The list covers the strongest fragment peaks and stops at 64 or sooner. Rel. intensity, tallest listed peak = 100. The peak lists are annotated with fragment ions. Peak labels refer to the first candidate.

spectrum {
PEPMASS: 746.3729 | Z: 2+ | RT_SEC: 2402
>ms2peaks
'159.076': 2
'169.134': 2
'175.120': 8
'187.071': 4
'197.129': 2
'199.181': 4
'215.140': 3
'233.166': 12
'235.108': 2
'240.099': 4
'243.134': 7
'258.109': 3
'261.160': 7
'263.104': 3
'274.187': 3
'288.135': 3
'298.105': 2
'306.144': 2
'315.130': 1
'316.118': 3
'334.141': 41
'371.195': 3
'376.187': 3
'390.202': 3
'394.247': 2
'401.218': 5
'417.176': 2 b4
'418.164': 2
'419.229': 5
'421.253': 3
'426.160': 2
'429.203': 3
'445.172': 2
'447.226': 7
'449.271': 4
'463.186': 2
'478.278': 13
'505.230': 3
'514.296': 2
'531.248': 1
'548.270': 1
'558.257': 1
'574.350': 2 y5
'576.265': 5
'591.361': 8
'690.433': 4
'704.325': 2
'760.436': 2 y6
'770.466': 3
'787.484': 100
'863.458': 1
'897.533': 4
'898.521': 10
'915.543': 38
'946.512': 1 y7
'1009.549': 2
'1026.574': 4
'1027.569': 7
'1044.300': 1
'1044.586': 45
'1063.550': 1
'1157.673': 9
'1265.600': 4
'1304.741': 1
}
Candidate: LN(deam)GMEWWNTVIK - 0.35
Precursor neutral mass: 1490.731 Da

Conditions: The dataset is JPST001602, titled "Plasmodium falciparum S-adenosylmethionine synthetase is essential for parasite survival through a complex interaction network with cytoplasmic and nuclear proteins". Conditions of this sample: organism: Plasmodium falciparum; strain: NF54; extract: streptavidin pull-down of biotinylated proteins; method: nanoLC-MS/MS Orbitrap Exploris 480 DDA positive mode. The digestion used trypsin. Fragmented by HCD.